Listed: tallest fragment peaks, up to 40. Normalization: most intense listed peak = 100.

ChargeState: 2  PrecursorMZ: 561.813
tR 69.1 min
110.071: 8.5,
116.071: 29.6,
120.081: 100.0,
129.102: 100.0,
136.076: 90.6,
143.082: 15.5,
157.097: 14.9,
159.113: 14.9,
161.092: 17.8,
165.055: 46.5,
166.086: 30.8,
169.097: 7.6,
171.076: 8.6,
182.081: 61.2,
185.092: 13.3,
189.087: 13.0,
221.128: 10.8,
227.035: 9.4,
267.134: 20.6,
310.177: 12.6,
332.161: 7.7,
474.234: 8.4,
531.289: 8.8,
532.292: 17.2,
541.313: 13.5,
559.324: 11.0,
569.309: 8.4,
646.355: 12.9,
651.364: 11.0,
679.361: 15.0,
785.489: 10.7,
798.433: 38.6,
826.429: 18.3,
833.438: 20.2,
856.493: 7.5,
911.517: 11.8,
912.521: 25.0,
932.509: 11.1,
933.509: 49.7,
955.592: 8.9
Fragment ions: 120.081 [imm F] | 166.086 [y1] | 267.134 [y2] | 157.097 [a2] | 541.313 [b5-18] | 185.092 [b2] | 646.355 [b6] | 559.324 [b5] | 332.161 [b3] | 856.493 [b8]
Putative peptide: SPFKVSPLTF (prob. 99%)
Formula: C55H83N11O14; Calculated mass: 1121.6121 Da; Share of listed intensity explained: 25%; Bonds covered: 6 of 9; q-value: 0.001; Taxon: Homo sapiens; Measured neutral mass: 1121.611 Da

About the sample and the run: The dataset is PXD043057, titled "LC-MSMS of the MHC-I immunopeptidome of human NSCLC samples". Species: Homo sapiens. Sample conditions: material: lung tumor tissue; clinical group: non-small cell lung carcinoma; extract: MHC class I immunoprecipitation (W6/32), eluted peptides. The peptides went into the measurement without being digested by a protease. The instrument used was orbitrap.